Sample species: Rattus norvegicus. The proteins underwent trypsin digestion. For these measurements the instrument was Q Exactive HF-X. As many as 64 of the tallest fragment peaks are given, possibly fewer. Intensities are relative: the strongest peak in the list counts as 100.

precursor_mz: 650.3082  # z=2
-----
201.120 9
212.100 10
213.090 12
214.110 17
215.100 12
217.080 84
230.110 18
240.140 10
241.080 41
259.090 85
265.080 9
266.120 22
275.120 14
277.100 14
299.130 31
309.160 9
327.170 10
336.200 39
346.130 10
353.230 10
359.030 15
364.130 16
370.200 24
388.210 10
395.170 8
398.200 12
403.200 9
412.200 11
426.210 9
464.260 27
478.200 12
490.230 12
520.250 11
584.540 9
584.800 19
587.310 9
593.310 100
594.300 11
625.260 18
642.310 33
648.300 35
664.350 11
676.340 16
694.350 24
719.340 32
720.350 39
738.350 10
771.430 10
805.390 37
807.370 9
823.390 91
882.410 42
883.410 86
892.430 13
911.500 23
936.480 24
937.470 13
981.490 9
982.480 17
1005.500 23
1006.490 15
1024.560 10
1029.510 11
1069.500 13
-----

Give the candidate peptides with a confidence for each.
VVHQETEISEE - 99%

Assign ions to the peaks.
259.090: y(2)-H2O; 277.100: y(2); 336.200: b(3); 346.130: y(3)-H2O; 364.130: y(3); 403.200: b(7)-H2O²⁺; 412.200: b(7)²⁺; 464.260: b(4); 593.310: b(5); 676.340: b(6)-H2O; 694.350: b(6); 805.390: b(7)-H2O; 823.390: b(7); 936.480: b(8); 1005.500: b(9)-H2O; 1006.490: b(9)-NH3